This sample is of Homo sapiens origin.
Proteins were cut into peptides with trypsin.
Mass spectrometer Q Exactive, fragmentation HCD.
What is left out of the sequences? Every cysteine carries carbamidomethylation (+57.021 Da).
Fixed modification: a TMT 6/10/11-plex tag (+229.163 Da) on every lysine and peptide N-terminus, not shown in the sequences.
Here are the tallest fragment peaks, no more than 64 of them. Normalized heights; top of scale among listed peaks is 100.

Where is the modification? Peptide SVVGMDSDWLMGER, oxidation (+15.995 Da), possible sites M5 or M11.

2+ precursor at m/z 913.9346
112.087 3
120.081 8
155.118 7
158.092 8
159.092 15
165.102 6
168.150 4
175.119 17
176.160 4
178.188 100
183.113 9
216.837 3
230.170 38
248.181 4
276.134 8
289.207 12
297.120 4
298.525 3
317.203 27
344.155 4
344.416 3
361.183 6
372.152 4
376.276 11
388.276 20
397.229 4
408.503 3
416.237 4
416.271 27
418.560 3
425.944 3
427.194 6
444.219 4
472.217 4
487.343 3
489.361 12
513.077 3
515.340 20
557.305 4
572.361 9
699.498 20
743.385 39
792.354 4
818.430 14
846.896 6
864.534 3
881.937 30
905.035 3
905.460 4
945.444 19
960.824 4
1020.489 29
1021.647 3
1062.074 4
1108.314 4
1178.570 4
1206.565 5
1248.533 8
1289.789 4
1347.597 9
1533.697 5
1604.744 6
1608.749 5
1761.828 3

M11, not M5, is consistent with b6 at 818.430, b8 at 1020.489 and b9 at 1206.565. The answer is M11, corresponding to SVVGMDSDWLM[+15.9949]GER.

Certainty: 98%
Peak assignments: 743.385: y6-CH4SO | 230.170: whole tag | 881.937: prec-CH4SO^2 | 1020.489: b8 | 317.203: b1 | 416.271: b2 | 388.276: a2 | 515.340: b3 | 945.444: y8-CH4SO | 175.119: y1 | 159.092: imm W | 818.430: b6 | 289.207: a1 | 572.361: b4 | 1347.597: y12-CH4SO | 1248.533: y11-CH4SO | 158.092: y1-NH3 | 361.183: y3 | 1206.565: b9 | 344.155: y3-NH3 | 444.219: y4-CH4SO | 557.305: y5-CH4SO | 905.460: b7 | 1178.570: a9 | 487.343: a3 | 112.087: imm R-NH3